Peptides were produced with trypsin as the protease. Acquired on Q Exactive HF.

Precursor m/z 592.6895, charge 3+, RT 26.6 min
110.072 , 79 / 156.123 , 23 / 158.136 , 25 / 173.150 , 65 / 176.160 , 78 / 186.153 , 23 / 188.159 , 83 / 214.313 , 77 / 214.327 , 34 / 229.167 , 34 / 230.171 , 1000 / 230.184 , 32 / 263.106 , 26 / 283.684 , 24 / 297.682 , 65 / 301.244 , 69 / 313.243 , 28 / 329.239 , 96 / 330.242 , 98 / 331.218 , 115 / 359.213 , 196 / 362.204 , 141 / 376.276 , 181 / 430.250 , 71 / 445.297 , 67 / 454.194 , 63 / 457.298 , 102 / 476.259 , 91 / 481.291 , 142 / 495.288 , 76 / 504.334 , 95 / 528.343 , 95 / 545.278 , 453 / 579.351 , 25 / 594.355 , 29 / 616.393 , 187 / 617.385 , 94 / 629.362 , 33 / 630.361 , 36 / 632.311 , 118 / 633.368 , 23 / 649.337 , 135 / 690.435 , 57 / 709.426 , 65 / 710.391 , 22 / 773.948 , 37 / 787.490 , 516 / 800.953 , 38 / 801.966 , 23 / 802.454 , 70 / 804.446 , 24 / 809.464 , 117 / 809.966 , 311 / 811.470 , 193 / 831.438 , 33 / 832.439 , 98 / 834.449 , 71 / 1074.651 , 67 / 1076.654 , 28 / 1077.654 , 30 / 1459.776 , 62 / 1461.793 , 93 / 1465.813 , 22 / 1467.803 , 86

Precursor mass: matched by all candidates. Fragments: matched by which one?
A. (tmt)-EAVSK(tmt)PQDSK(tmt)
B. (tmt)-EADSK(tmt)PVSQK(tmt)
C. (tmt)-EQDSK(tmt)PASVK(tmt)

Answer: B
Matching b and y ions: 4 for A, 11 for B and 3 for C.

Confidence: 99%
Fragment assignments: 230.17 tag ion, 331.22 a1, 359.21 b1, 376.28 y1, 430.25 b2, 495.29 b5++, 504.33 y2, 545.28 b3, 616.39 y7++, 632.31 b4, 690.44 y4, 709.43 y9++, 787.49 y5